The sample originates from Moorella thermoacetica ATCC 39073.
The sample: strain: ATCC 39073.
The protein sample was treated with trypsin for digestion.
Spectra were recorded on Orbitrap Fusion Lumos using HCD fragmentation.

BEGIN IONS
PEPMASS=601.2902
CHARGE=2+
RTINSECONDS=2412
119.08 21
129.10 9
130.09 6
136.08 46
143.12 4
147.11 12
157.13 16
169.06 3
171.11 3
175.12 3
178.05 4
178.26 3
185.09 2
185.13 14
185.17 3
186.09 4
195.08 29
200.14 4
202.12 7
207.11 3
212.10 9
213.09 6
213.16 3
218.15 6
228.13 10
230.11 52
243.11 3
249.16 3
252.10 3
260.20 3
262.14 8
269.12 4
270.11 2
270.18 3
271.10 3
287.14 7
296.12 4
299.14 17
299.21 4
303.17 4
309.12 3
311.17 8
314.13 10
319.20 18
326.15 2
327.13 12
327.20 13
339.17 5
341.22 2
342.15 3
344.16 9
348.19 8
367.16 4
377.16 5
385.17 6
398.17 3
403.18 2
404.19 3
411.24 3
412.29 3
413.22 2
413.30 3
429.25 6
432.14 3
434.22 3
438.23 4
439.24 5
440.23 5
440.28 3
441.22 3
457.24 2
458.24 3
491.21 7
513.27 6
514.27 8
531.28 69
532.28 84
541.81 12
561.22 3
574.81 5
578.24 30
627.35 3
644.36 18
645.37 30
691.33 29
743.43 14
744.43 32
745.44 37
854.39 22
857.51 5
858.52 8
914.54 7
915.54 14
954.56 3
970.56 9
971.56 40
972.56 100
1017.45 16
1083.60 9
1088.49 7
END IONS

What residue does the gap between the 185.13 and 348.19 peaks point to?
Measured gap 163.06 versus residue mass 163.06: a match to tyrosine (Y).

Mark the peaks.
147.11 (y(1)); 262.14 (y(2)); 377.16 (y(3)); 491.21 (y(4)); 578.24 (y(5)); 691.33 (y(6)); 854.39 (y(7)); 1017.45 (y(8)); 1088.49 (y(9)); 185.13 (b(2)); 348.19 (b(3)); 129.10 (y(1)-H2O); 130.09 (y(1)-NH3); 561.22 (y(5)-NH3); 157.13 (a(2)); 398.17 (internal-AYY); 432.14 (internal-SNDD); 136.08 (immonium Y)

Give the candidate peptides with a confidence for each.
1. LAYYISNDDK (0.99)
Looks chimeric with: TQGGIVLPDTAK (2+), giving 218.15 (y(2)); 230.11 (b(2)); 287.14 (b(3)); 319.20 (y(3)); 344.16 (b(4)); 434.22 (y(4)); 457.24 (b(5)); 531.28 (y(5)); 644.36 (y(6)); 743.43 (y(7)); 970.56 (y(10))